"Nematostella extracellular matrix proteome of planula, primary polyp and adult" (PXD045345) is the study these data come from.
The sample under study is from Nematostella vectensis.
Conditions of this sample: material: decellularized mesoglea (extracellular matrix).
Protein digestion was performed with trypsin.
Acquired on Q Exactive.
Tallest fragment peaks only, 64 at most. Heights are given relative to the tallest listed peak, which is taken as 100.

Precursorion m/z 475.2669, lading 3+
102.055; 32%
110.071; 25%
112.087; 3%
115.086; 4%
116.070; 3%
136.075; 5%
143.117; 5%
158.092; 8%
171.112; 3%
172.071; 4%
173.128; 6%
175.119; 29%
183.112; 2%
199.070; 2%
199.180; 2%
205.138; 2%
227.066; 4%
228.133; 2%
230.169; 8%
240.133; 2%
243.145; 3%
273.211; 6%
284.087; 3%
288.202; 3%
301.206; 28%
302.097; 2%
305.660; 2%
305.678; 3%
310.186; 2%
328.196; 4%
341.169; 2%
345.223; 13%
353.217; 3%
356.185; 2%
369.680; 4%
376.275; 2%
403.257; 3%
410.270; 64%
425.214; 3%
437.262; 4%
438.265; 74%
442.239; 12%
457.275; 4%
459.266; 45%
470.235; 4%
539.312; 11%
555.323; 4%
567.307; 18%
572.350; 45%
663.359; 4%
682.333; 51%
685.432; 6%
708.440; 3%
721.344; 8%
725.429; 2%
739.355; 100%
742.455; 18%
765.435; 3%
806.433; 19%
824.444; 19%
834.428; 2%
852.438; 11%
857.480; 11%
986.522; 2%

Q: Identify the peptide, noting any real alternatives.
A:
1. (+229.16)-AHEDGLLNGLR	99%

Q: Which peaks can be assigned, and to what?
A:
102.06,imm(E)
110.07,imm(H)
112.09,imm(R-17)
143.12,GL-28 internal
158.09,y1-17
171.11,GL internal
172.07,NG internal
175.12,y1
228.13,LN internal
230.17,tag ion
273.21,a1
284.09,EDG-18 internal
288.20,y2
301.21,b1
302.10,EDG internal
328.20,y3-17
345.22,y3
410.27,a2
438.27,b2
442.24,y4-17
459.27,y4
539.31,a3
555.32,y5-17
567.31,b3
572.35,y5
682.33,b4
685.43,y6
721.34,b5-18
725.43,y7-17
739.36,b5
742.46,y7
824.44,a6
834.43,b6-18
852.44,b6
857.48,y8
986.52,y9

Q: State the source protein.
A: DnaJ homolog subfamily C member 25 homolog (NEMVEDRAFT_v1g93666, A7RU71), residues 82 to 92 (not unique: other genes encoding it, 1).